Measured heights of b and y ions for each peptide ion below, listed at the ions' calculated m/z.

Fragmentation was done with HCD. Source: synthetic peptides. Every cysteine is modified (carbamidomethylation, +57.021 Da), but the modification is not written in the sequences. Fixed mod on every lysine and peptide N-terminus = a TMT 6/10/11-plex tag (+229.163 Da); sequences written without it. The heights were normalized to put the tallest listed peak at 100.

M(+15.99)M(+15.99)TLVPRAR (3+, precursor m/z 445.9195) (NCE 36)
175.119 48 y1+
246.156 16 y2+
250.159 58 y4++
299.693 16 y5++
356.235 80 y6++
402.257 2 y3+
406.759 24 y7++
480.276 16 y8++
499.310 100 y4+
524.241 4 b2+
598.378 14 y5+
625.289 14 b3+
711.462 6 y6+
738.373 8 b4+
812.510 4 y7+

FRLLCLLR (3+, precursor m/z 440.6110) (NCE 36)
175.119 100 y1+
267.173 32 b2++
281.163 3 y4++
288.203 21 y2+
323.716 6 b3++
337.705 3 y5++
377.239 17 b1+
380.258 15 b4++
401.287 32 y3+
460.273 68 b5++
472.297 7 y7++
516.815 34 b6++
533.340 1 b2+
561.318 95 y4+
573.357 21 b7++
674.402 43 y5+
759.508 1 b4+
787.486 26 y6+
919.539 6 b5+
1032.623 7 b6+

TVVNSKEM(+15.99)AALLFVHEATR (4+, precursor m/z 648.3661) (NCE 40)
175.119 63 y1+
276.167 4 y2+
307.156 67 y5++
331.218 13 b1+
347.204 33 y3+
356.690 4 y6++
430.225 4 y7++
430.286 41 b2+
476.246 64 y4+
529.355 29 b3+
544.347 51 b6++
608.869 63 b7++
613.305 100 y5+
643.398 23 b4+
682.386 30 b8++
712.374 63 y6+
717.905 41 b9++
730.430 8 b5+
753.424 77 b10++
809.966 47 b11++
859.442 76 y7+
866.508 26 b12++
972.526 46 y8+
974.530 8 y15++
1085.610 18 y9+

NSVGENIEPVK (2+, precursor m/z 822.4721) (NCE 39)
344.213 31 b1+
376.276 62 y1+
431.245 42 b2+
475.344 6 y2+
529.308 1 y7++
530.314 23 b3+
572.397 100 y3+
587.335 13 b4+
701.440 16 y4+
716.378 20 b5+
830.421 38 b6+
928.567 6 y6+
943.505 15 b7+
1057.609 2 y7+
1072.547 19 b8+
1114.631 7 y8+
1169.600 2 b9+
1213.699 2 y9+
1268.668 2 b10+
1300.731 2 y10+

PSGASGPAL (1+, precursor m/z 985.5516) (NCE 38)
203.139 2 y2+
300.192 10 y3+
327.223 4 b1+
357.213 4 y4+
414.255 47 b2+
444.245 2 y5+
471.276 82 b3+
542.314 100 b4+
629.346 87 b5+
686.367 71 b6+
783.420 9 b7+
854.457 23 b8+

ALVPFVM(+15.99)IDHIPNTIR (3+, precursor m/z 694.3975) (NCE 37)
175.119 10 y1+
288.203 2 y2+
301.207 10 b1+
389.251 1 y3+
414.291 30 b2+
425.748 3 y7++
483.262 1 y8++
503.294 2 y4+
513.360 100 b3+
600.346 69 y5+
610.413 3 b4+
613.322 1 y10++
684.881 5 b10++
713.430 15 y6+
741.423 1 b11++
757.481 48 b5+
784.916 1 y13++
850.489 23 y7+
856.549 20 b6+
965.516 14 y8+
1003.585 4 b7+
1078.600 7 y9+
1116.669 1 b8+
1225.636 1 y10+
1231.696 5 b9+

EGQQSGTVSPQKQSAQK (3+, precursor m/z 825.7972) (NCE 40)
359.213 88 b1+
376.276 94 y1+
416.234 52 b2+
504.334 44 y2+
544.293 98 b3+
574.364 23 y6++
575.371 54 y3+
662.403 91 y4+
672.351 72 b4+
686.919 100 y8++
730.435 49 y9++
759.383 43 b5+
779.969 15 y10++
790.462 49 y5+
816.405 39 b6+
830.493 15 y11++
843.465 20 b12++
859.004 16 y12++
902.520 16 y13++
907.494 21 b13++
917.453 88 b7+
951.010 14 b14++
1016.521 65 b8+
1050.558 13 b16++
1059.089 15 y16++
1103.553 80 b9+
1147.720 31 y6+
1328.664 20 b11+
1372.831 44 y8+
1459.863 22 y9+

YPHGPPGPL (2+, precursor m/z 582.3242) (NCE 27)
229.155 35 y2+
286.176 5 y3+
342.687 35 b4++
383.229 39 y4+
391.213 57 b5++
393.234 30 b1+
439.740 8 b6++
468.250 95 b7++
480.282 98 y5+
490.286 4 b2+
516.777 10 b8++
537.303 72 y6+
627.345 100 b3+
674.362 1 y7+
684.367 84 b4+
771.415 8 y8+
781.419 19 b5+
935.494 14 b7+

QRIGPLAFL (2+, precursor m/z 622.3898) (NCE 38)
132.102 9 y1+
279.170 44 y2+
342.721 8 b4++
350.207 1 y3+
358.229 6 b1+
391.248 17 b5++
447.790 53 b6++
483.308 100 b7++
514.330 10 b2+
556.843 60 b8++
560.344 2 y5+
617.366 2 y6+
627.414 3 b3+
684.435 5 b4+
781.488 2 b5+
886.551 5 y8+
894.572 11 b6+
965.609 25 b7+
1112.678 3 b8+

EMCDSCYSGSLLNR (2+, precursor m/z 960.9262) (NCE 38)
175.119 69 y1+
289.162 14 y2+
359.213 100 b1+
402.246 15 y3+
490.253 36 b2+
515.330 11 y4+
602.362 7 y5+
650.284 17 b3+
659.383 13 y6+
746.416 15 y7+
765.311 72 b4+
852.343 21 b5+
909.479 8 y8+
1012.374 34 b6+
1069.510 7 y9+
1156.542 60 y10+
1175.437 9 b7+
1262.469 5 b8+
1271.568 7 y11+
1319.490 5 b9+
1406.522 8 b10+
1431.599 9 y12+
1519.606 3 b11+
1562.640 9 y13+
1746.734 3 b13+

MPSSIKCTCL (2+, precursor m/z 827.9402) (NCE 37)
292.133 5 y2+
361.211 100 b1+
393.180 1 y3+
458.263 3 b2+
545.295 6 b3+
551.838 10 b6++
553.211 1 y4+
631.854 7 b7++
632.328 12 b4+
647.838 8 y9++
682.378 5 b8++
745.412 8 b5+
762.393 4 b9++
910.469 17 y5+
1023.553 4 y6+
1110.585 4 y7+
1197.617 5 y8+
1294.670 35 y9+

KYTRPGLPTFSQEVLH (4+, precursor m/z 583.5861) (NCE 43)
156.077 100 y1+
269.161 10 y2+
294.218 2 b1++
368.229 1 y3+
387.910 2 b6+++
425.604 2 b7+++
426.273 2 b3++
457.955 4 b8+++
491.638 10 b9+++
504.324 3 b4++
540.661 5 b10+++
569.671 9 b11+++
581.361 3 b6++
587.428 3 b1+
612.357 3 b12+++
637.903 4 b7++
686.429 1 b8++
736.953 9 b9++
810.487 4 b10++
854.003 5 b11++
918.033 3 b12++
982.554 2 b13++

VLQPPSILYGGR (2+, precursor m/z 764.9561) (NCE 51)
175.119 23 y1+
232.140 4 y2+
289.162 8 y3+
329.239 100 b1+
442.323 47 b2+
452.225 9 y4+
565.309 7 y5+
570.381 44 b3+
667.434 2 b4+
678.393 3 y6+
765.425 4 y7+
851.519 3 b6+
862.478 5 y8+
959.531 7 y9+
1200.674 1 y11+

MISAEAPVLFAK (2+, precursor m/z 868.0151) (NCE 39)
361.211 100 b1+
376.276 53 y1+
447.313 45 y2+
474.295 45 b2+
561.327 36 b3+
594.381 40 y3+
631.371 1 y10++
632.364 26 b4+
707.465 26 y4+
761.406 66 b5+
806.534 3 y5+
832.444 58 b6+
903.586 43 y6+
929.496 6 b7+
974.624 15 y7+
1028.565 13 b8+
1103.666 6 y8+
1141.649 9 b9+
1174.703 5 y9+
1261.735 12 y10+
1288.717 5 b10+
1359.754 2 b11+
1374.819 6 y11+